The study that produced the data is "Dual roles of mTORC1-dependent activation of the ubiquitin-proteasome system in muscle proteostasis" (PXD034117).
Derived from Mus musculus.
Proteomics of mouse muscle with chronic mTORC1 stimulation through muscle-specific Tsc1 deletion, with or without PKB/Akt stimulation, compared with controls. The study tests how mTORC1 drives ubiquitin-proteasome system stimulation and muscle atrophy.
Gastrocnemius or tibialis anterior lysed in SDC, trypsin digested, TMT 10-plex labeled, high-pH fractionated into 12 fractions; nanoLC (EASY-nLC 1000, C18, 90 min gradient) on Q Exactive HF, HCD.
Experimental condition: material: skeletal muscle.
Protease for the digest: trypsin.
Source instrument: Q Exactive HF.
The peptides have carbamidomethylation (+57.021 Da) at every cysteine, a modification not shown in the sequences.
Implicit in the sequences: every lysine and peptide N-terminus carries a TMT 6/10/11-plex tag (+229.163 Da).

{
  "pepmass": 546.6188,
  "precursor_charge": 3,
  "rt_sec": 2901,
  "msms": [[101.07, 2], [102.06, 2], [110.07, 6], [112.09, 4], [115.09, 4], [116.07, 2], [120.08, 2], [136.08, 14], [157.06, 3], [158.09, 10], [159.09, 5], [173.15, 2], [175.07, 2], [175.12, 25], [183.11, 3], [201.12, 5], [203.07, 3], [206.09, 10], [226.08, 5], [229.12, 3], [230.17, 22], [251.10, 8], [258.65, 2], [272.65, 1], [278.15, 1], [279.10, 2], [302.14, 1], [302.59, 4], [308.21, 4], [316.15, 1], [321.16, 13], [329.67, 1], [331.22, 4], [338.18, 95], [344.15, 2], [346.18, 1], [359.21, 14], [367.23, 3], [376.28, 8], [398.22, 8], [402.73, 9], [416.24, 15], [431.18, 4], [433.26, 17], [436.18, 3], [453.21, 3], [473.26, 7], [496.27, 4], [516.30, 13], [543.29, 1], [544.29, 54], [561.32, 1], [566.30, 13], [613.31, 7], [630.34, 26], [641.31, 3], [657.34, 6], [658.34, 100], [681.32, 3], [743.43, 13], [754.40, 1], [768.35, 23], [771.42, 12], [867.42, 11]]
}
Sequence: EGQNLVSDIDYR
Probability: 0.99
Mass error: +5.3 ppm; Cleavages seen: 11 of 11; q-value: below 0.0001; Protein match: Nebulin (Neb, A0A571BF58); Protein's organism: Mus musculus; Measured neutral mass: 1636.835 Da
Ion assignments: b4+ (658.34), y2+ (338.18), b3+ (544.29), a4+ (630.34), y1+ (175.12), y6+ (768.35), whole tag (230.17), b2+ (416.24), b1+ (359.21), Imm-Y (136.08), y4+ (566.30), a5+ (743.43), y2-NH3+ (321.16), a3+ (516.30), b5+ (771.42), y7+ (867.42), y1-NH3+ (158.09), internal DY-CO (251.10), b2-H2O+ (398.22), internal DI-CO (201.12), a1+ (331.22), internal SDID (431.18), Imm-R-NH3 (112.09), internal SD (203.07), y3+ (453.21), b4-NH3+ (641.31), y3-NH3+ (436.18), y5+ (681.32), internal DI (229.12), internal SD-CO (175.07), internal DID (344.15), internal DY (279.10), Imm-E (102.06), Imm-Q (101.07), b5-NH3+ (754.40), internal SDI (316.15), internal VSD (302.14)